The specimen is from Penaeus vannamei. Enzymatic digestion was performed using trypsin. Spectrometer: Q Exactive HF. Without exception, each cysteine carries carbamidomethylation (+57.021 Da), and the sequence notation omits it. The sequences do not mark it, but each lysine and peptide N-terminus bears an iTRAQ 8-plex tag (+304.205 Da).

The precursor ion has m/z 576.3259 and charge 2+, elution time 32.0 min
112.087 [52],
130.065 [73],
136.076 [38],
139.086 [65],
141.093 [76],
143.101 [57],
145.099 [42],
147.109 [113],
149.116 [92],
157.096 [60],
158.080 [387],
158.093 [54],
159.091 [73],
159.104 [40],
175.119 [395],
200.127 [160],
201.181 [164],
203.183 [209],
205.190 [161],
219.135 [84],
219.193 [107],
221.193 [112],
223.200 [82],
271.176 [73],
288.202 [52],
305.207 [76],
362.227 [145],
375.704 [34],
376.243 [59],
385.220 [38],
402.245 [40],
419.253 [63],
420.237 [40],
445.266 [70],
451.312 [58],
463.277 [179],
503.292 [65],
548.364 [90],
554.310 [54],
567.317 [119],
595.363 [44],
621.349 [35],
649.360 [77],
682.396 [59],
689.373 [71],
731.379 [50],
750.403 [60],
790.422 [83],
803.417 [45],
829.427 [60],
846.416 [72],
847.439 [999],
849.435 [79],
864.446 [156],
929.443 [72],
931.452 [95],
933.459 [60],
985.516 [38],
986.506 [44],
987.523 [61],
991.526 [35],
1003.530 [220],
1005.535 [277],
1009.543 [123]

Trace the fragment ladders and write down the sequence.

The 2+ precursor at m/z 576.3259 corresponds to a neutral mass of 1150.637 Da.

y series, reading in from the C-terminus, initial value water plus a proton (19.018):
y1 175.119: +156.101 = R
y2 288.202: +113.083 = L/I
y3 402.245: +114.043 = N
y4 503.292: +101.047 = T
y5 689.373: +186.081 = W
y6 790.422: +101.049 = T
Gap from the last y ion to MH+: 361.22 = G with the terminal +304.21

Starting from a proton (1.007), the b series reads from the N-terminus:
b1 362.227: +361.220 = G with the terminal +304.21
b2 463.277: +101.050 = T
b3 649.360: +186.083 = W
b4 750.403: +101.043 = T
b5 864.446: +114.043 = N
Going from the last b ion to the whole peptide (MH+ minus water): 269.19 = a gap consistent with L/I + R

The matched peptide is GTWTNLR, calculated mass 1150.640 Da. These steps cannot tell L from I.

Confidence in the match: 99%
Peak annotations: immonium R-NH3 112.09, y1-NH3 158.09, immonium W 159.09, y1 175.12, y2-NH3 271.18, y2 288.20, b1 362.23, y3-NH3 385.22, y3 402.25, b2-H2O 445.27, b2 463.28, y4 503.29, parent-H2O(2+) 567.32, b3 649.36, y5 689.37, b4 750.40, y6 790.42, b5 864.45